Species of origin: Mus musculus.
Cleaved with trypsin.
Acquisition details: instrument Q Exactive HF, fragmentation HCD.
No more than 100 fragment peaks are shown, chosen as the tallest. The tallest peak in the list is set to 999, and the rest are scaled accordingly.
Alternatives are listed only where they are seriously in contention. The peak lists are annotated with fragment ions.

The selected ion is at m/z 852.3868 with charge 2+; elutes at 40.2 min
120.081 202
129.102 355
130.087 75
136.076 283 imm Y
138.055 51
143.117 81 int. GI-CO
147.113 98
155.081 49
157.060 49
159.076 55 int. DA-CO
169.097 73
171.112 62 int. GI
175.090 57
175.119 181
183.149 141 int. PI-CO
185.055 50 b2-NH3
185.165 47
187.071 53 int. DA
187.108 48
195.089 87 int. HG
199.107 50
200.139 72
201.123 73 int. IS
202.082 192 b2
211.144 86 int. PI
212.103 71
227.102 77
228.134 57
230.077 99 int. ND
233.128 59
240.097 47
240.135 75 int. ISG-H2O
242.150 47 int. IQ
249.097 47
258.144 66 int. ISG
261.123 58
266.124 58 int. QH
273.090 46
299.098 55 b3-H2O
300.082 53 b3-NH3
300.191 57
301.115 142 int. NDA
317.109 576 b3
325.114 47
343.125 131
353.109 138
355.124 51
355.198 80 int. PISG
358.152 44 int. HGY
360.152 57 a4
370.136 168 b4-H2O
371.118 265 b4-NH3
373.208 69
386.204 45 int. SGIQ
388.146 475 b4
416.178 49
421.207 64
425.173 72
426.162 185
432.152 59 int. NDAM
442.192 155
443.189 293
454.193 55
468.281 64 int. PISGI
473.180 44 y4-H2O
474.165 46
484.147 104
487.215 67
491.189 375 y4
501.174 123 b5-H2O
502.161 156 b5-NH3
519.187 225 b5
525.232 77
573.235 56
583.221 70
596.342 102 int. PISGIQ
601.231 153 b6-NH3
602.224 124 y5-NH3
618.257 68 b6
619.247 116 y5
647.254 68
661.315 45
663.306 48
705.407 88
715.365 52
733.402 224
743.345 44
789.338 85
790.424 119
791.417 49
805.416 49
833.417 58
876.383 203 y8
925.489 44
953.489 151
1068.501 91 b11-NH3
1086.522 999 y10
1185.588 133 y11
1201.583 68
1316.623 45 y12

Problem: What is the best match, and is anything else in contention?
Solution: SNDAMVPISGIQHGYD
Match confidence: 0.99

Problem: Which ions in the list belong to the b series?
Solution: b2, b3, b4, b5 and b6.